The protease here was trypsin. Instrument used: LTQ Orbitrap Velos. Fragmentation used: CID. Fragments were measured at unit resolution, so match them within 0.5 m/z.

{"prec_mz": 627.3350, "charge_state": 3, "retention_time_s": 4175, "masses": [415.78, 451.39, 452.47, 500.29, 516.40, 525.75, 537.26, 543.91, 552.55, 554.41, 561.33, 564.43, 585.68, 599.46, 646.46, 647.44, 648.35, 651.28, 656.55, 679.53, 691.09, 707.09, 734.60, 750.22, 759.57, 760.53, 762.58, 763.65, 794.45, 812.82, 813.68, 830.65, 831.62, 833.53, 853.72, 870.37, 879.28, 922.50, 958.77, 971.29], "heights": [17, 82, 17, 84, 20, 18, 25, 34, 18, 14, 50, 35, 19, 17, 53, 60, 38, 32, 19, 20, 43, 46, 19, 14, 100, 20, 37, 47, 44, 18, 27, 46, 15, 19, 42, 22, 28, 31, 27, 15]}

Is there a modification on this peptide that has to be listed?
Yes, it has an iTRAQ 8-plex tag on the N-terminus, oxidation on M8 and oxidation on M9.

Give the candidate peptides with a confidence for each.
[iTRAQ8plex]-LDLIAQQM[Oxidation]M[Oxidation]PEVR
Certainty: 99%

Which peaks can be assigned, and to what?
500.29 y4, 525.75 y8(2+), 543.91 b7(2+), 561.33 y9(2+), 646.46 b3, 647.44 y5, 691.09 b9(2+), 759.57 b4, 760.53 b4 13C, 794.45 y6, 830.65 b5, 831.62 b5 13C, 853.72 b12(2+), 922.50 y7, 958.77 b6